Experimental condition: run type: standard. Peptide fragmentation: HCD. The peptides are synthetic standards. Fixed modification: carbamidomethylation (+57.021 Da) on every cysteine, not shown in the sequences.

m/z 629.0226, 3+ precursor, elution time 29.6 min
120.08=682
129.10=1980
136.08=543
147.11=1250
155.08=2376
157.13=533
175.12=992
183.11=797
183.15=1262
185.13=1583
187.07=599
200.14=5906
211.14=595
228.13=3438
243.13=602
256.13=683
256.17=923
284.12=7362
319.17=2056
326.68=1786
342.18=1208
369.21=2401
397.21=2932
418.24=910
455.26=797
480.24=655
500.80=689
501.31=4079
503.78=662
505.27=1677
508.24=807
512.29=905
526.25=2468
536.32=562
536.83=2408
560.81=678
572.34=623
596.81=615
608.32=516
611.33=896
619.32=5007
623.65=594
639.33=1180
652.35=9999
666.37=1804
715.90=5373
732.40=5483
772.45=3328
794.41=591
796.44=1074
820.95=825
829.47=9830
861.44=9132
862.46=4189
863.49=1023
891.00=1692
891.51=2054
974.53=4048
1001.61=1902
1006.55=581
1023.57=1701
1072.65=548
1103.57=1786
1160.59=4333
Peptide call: NLNIVNRAQPIPSVHGR
Match probability: 0.99
Competing matches: -
Theoretical neutral mass: 1884.0442 Da | Explained intensity: 36% | Residues the ladder does not order: N1-L2, N6-Q9, P12-G16
Assigned peaks: 652.35: y6; 829.47: y15 2+; 200.14: a2; 715.90: y13 2+; 228.13: b2; 772.45: y14 2+; 666.37: y12 2+; 326.68: y6 2+; 1023.57: b9; 342.18: b3; 175.12: y1; 512.29: b9 2+; 820.95: y15-NH3 2+; 455.26: b4; 560.81: b10 2+; 503.78: b9-NH3 2+; 1006.55: b9-NH3; 536.32: b5-H2O